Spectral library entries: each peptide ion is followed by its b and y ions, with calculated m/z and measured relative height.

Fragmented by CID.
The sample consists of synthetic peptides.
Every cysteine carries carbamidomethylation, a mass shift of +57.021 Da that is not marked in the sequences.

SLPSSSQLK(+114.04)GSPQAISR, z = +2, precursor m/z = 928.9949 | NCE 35
- peak 375.235 200 y3
- peak 446.272 200 y4
- peak 671.383 2400 y6
- peak 687.331 100 b7
- peak 693.378 100 y12²⁺
- peak 736.894 300 y13²⁺
- peak 758.416 700 y7
- peak 800.415 300 b8
- peak 815.437 3101 y8
- peak 828.937 10000 y15²⁺
- peak 841.939 700 b16²⁺
- peak 1042.553 1100 b9
- peak 1057.575 1400 y9
- peak 1099.574 200 b10
- peak 1170.659 700 y10
- peak 1186.606 800 b11
- peak 1298.718 300 y11
- peak 1385.750 200 y12
- peak 1411.718 100 b13
- peak 1472.782 100 y13
- peak 1482.755 200 b14
- peak 1595.839 500 b15
- peak 1656.866 100 y15
- peak 1682.871 100 b16

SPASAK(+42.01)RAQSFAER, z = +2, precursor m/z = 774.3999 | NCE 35
- peak 256.129 600 b3
- peak 304.162 100 y2
- peak 343.161 700 b4
- peak 375.199 1300 y3
- peak 414.198 500 b5
- peak 470.254 300 b9²⁺
- peak 482.752 600 y8²⁺
- peak 513.770 300 b10²⁺
- peak 522.267 2100 y4
- peak 567.804 500 y9²⁺
- peak 584.304 1000 b6
- peak 587.304 200 b11²⁺
- peak 603.323 600 y10²⁺
- peak 609.299 3501 y5
- peak 622.823 600 b12²⁺
- peak 646.839 2900 y11²⁺
- peak 682.357 3401 y12²⁺
- peak 687.344 900 b13²⁺
- peak 730.884 1300 y13²⁺
- peak 737.358 2100 y6
- peak 740.405 3101 b7
- peak 808.395 6099 y7
- peak 811.442 1000 b8
- peak 939.501 3701 b9
- peak 964.496 300 y8
- peak 1026.533 1200 b10
- peak 1134.601 300 y9
- peak 1173.601 2400 b11
- peak 1205.639 200 y10
- peak 1244.638 1801 b12
- peak 1292.671 200 y11
- peak 1373.681 10000 b13

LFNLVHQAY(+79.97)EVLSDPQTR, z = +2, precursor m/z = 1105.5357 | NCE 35
- peak 375.203 200 b3
- peak 488.287 300 b4
- peak 501.278 10000 y4
- peak 587.355 200 b5
- peak 616.305 700 y5
- peak 703.337 1400 y6
- peak 724.414 800 b6
- peak 812.362 1500 y13²⁺
- peak 816.421 1600 y7
- peak 852.473 1200 b7
- peak 861.896 200 y14²⁺
- peak 903.927 100 b15²⁺
- peak 915.489 700 y8
- peak 918.438 300 y15²⁺
- peak 923.510 900 b8
- peak 975.459 900 y16²⁺
- peak 1018.480 200 b17²⁺
- peak 1044.532 600 y9
- peak 1048.994 400 y17²⁺
- peak 1166.539 600 b9
- peak 1287.562 900 y10
- peak 1295.582 800 b10
- peak 1358.599 2000 y11
- peak 1394.650 1700 b11
- peak 1507.734 2400 b12
- peak 1594.766 300 b13
- peak 1623.716 2500 y13
- peak 1709.793 7998 b14
- peak 1722.785 400 y14

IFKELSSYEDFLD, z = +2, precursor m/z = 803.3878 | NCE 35
- peak 247.129 1053 y2
- peak 261.160 737 b2
- peak 389.255 632 b3
- peak 394.197 632 y3
- peak 484.758 211 b8²⁺
- peak 509.224 1158 y4
- peak 518.297 1895 b4
- peak 549.279 211 b9²⁺
- peak 606.793 1053 b10²⁺
- peak 631.381 7368 b5
- peak 638.267 2527 y5
- peak 673.312 1053 y11²⁺
- peak 680.327 5264 b11²⁺
- peak 718.413 7051 b6
- peak 736.869 10000 b12²⁺
- peak 746.846 3684 y12²⁺
- peak 888.362 2947 y7
- peak 968.509 4211 b8
- peak 975.394 5791 y8
- peak 1088.478 947 y9
- peak 1097.551 3789 b9
- peak 1212.578 3684 b10
- peak 1217.521 1473 y10
- peak 1345.616 2106 y11
- peak 1359.647 6313 b11
- peak 1492.684 211 y12

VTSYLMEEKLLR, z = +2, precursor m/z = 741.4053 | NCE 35
- peak 288.203 900 y2
- peak 401.287 2200 y3
- peak 451.219 400 b4
- peak 459.758 300 y7²⁺
- peak 516.299 1000 y8²⁺
- peak 529.382 3101 y4
- peak 564.303 700 b5
- peak 597.807 2400 b10²⁺
- peak 641.347 8901 y10²⁺
- peak 658.425 3101 y5
- peak 691.871 4500 y11²⁺
- peak 695.343 600 b6
- peak 787.467 5200 y6
- peak 824.386 400 b7
- peak 918.508 10000 y7
- peak 953.428 600 b8
- peak 1031.592 4900 y8
- peak 1081.523 400 b9
- peak 1194.608 1899 b10
- peak 1281.687 2100 y10
- peak 1307.692 1000 b11

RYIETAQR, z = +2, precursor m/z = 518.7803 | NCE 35
- peak 175.119 1605 y1
- peak 303.178 988 y2
- peak 320.172 247 b2
- peak 332.177 247 b5²⁺
- peak 359.198 494 y6²⁺
- peak 374.215 988 y3
- peak 431.725 617 b7²⁺
- peak 433.256 1235 b3
- peak 440.730 10000 y7²⁺
- peak 475.262 5186 y4
- peak 562.298 4321 b4
- peak 604.305 1357 y5
- peak 663.346 988 b5
- peak 717.389 1729 y6
- peak 734.383 1975 b6
- peak 862.442 2964 b7
- peak 880.452 4075 y7

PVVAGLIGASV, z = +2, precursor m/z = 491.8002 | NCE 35
- peak 197.128 200 b2
- peak 205.118 1600 y2
- peak 276.155 200 y3
- peak 296.197 500 b3
- peak 333.177 3101 y4
- peak 367.234 300 b4
- peak 424.255 700 b5
- peak 446.261 8301 y5
- peak 537.340 10000 b6
- peak 559.345 200 y6
- peak 616.366 400 y7
- peak 650.424 5400 b7
- peak 687.404 900 y8
- peak 707.445 400 b8
- peak 778.482 3301 b9
- peak 865.514 1899 b10

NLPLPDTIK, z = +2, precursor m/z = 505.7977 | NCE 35
- peak 228.134 3201 b2
- peak 392.234 4800 y7²⁺
- peak 438.271 100 b4
- peak 448.776 100 y8²⁺
- peak 573.324 300 y5
- peak 783.461 10000 y7

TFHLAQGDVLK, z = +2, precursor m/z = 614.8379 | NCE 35
- peak 260.197 300 y2
- peak 330.190 100 y6²⁺
- peak 349.685 100 b6²⁺
- peak 359.265 400 y3
- peak 386.182 1700 b3
- peak 474.292 200 y4
- peak 485.243 200 b9²⁺
- peak 490.780 10000 y9²⁺
- peak 499.266 1400 b4
- peak 531.314 700 y5
- peak 541.785 300 b10²⁺
- peak 564.314 400 y10²⁺
- peak 570.303 800 b5
- peak 659.372 800 y6
- peak 698.362 500 b6
- peak 730.409 3799 y7
- peak 755.383 200 b7
- peak 843.493 2900 y8
- peak 870.410 600 b8
- peak 969.479 600 b9
- peak 980.552 900 y9
- peak 1082.563 700 b10